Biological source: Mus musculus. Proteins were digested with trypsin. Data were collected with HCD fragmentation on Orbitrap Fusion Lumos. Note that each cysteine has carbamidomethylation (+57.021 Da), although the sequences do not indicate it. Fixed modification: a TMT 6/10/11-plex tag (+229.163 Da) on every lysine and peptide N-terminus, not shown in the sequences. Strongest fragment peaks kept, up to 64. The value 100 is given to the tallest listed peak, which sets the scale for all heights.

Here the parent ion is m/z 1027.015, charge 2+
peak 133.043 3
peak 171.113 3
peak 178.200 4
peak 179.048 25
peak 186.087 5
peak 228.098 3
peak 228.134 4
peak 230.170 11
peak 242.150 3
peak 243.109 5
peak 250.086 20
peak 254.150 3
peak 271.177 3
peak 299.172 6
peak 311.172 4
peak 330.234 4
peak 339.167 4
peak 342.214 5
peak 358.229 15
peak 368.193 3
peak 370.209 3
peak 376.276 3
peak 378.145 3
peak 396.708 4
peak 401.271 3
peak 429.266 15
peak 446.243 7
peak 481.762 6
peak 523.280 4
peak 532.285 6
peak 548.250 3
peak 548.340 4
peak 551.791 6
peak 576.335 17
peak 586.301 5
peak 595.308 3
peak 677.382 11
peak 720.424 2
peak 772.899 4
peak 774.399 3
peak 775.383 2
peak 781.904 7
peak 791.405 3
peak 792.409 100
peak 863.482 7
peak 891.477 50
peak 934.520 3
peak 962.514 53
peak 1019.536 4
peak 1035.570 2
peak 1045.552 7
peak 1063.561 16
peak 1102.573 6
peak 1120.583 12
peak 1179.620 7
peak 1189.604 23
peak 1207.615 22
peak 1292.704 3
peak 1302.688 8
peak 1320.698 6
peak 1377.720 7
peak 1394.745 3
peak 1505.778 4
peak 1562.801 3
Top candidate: QAFTDVATGSLGQGLGAAC (0.99)
Modified residues: only the fixed ones | Theoretical neutral mass: 2052.0149 Da | Matched intensity: 84% | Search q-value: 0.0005 | Source protein: Transketolase (Tkt, P40142) | Species: Mus musculus | Observed mass: 2052.015 Da | Termini: one end was not made by the enzyme
Marked peaks: y1 at 179.048; y2 at 250.086; y4 at 378.145; y6 at 548.250; b1 at 358.229; b2 at 429.266; b3 at 576.335; b4 at 677.382; b5 at 792.409; b6 at 891.477; b7 at 962.514; b8 at 1063.561; b9 at 1120.583; b10 at 1207.615; b11 at 1320.698; b12 at 1377.720; b13 at 1505.778; b14 at 1562.801; b5-H2O at 774.399; b5-NH3 at 775.383; b8-H2O at 1045.552; b9-H2O at 1102.573; b10-H2O at 1189.604; b11-H2O at 1302.688; a1 at 330.234; a2 at 401.271; a3 at 548.340; a6 at 863.482; a7 at 934.520; a8 at 1035.570; a10 at 1179.620; a11 at 1292.704; internal-VA at 171.113; internal-GQ at 186.087; internal-GLG at 228.134; internal-LGA at 242.150; internal-GQG at 243.109; internal-LGQ at 299.172; imm(C(cam)) at 133.043; intact tag at 230.170